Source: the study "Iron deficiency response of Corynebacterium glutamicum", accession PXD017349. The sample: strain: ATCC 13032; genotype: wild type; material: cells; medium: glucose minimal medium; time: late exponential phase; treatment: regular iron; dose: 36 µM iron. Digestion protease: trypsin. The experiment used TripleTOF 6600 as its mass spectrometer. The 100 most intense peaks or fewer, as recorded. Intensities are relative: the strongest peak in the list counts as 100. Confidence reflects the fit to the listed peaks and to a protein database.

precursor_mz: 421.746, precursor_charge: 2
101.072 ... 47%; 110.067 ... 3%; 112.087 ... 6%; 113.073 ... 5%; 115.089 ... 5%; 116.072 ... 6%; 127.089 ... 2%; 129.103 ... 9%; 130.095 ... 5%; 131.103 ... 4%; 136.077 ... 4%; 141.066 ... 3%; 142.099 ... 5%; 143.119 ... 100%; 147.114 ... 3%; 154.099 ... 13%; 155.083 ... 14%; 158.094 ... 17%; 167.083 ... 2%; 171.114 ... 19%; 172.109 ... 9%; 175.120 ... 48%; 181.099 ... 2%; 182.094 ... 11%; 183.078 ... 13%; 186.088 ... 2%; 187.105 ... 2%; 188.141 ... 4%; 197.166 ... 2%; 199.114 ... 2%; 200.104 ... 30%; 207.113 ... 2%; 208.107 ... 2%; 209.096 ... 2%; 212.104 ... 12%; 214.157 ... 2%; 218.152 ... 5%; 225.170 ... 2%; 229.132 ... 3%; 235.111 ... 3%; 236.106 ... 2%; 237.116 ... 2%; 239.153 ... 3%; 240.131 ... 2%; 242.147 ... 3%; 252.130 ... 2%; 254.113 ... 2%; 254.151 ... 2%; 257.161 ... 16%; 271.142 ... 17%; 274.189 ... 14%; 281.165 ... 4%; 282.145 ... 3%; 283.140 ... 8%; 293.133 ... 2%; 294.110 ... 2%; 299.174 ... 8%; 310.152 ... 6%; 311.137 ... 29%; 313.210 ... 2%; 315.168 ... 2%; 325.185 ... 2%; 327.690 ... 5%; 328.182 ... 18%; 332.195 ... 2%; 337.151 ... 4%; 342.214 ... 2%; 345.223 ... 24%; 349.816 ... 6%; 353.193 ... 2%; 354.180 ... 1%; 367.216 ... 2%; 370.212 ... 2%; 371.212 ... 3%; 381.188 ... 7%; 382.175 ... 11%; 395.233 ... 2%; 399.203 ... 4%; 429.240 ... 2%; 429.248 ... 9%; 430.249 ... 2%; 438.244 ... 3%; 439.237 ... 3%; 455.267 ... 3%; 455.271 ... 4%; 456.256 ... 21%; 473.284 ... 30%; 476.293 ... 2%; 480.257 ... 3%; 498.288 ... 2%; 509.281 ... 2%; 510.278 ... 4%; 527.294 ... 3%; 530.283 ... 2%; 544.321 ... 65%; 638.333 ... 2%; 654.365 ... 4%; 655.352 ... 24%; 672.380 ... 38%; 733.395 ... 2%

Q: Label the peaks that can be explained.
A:
* 175.120 = y1+
* 274.189 = y2+
* 345.223 = y3+
* 473.284 = y4+
* 544.321 = y5+
* 672.380 = y6+
* 171.114 = b2+
* 299.174 = b3+
* 370.212 = b4+
* 158.094 = y1-NH3+
* 257.161 = y2-NH3+
* 456.256 = y4-NH3+
* 527.294 = y5-NH3+
* 655.352 = y6-NH3+
* 328.182 = y6-NH3++
* 281.165 = b3-H2O+
* 282.145 = b3-NH3+
* 480.257 = b5-H2O+
* 143.119 = a2+
* 342.214 = a4+
* 172.109 = internal-QA-CO
* 200.104 = internal-QA
* 271.142 = internal-AQA
* 399.203 = internal-QAQA
* 101.072 = Imm-Q
* 112.087 = Imm-R-NH3

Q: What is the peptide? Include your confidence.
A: GLQAQAVR (prob. 99%)

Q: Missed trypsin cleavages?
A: The peptide contains none.

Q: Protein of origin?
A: Probable cold shock protein A (Cgl0308, Q8NTJ9), residues 58 to 65.

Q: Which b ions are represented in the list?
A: b2, b3 and b4.

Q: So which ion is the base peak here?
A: That's a2+ at m/z 143.119, in other words the first 2 residues (GL), charge 1+, minus CO.